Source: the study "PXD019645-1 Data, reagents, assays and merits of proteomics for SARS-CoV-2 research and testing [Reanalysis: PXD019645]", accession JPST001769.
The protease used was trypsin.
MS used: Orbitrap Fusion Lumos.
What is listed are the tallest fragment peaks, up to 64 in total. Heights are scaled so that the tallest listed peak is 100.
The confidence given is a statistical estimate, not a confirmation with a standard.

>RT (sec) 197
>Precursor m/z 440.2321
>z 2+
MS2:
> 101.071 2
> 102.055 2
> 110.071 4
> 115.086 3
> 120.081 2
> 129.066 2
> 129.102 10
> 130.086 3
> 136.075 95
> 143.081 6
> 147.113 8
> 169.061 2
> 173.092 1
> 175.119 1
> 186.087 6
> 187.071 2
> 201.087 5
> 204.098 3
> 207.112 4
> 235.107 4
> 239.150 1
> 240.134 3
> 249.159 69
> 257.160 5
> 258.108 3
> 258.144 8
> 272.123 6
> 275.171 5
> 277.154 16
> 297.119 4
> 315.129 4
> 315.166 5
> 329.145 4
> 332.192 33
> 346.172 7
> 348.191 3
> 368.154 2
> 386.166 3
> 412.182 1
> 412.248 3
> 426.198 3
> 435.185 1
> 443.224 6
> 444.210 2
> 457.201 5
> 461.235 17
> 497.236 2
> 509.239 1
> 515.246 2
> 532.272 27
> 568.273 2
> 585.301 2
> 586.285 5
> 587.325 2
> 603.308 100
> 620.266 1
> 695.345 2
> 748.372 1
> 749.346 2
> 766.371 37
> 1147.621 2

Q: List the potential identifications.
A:
  LYAAEGQK - very high, 99%

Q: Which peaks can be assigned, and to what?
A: 101.071 imm. Q, 102.055 imm. E, 115.086 AA-CO internal, 129.102 y1-H2O, 130.086 y1-NH3, 136.075 imm. Y, 143.081 AA internal, 147.113 y1, 169.061 EG-H2O internal, 173.092 AE-CO internal, 186.087 GQ internal, 187.071 EG internal, 201.087 AE internal, 207.112 YA-CO internal, 235.107 YA internal, 249.159 a2, 257.160 y2-H2O, 258.108 AEG internal, 258.144 y2-NH3, 272.123 AAE internal, 275.171 y2, 277.154 b2, 297.119 EGQ-H2O internal, 315.129 EGQ internal, 315.166 y3-NH3, 329.145 AAEG internal, 332.192 y3, 348.191 b3, 386.166 AEGQ internal, 435.185 YAAE internal, 443.224 y4-H2O, 444.210 y4-NH3, 461.235 y4, 515.246 y5-NH3, 532.272 y5, 585.301 y6-H2O, 586.285 y6-NH3, 603.308 y6, 749.346 y7-NH3, 766.371 y7

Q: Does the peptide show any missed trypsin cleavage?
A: Missed sites: 0.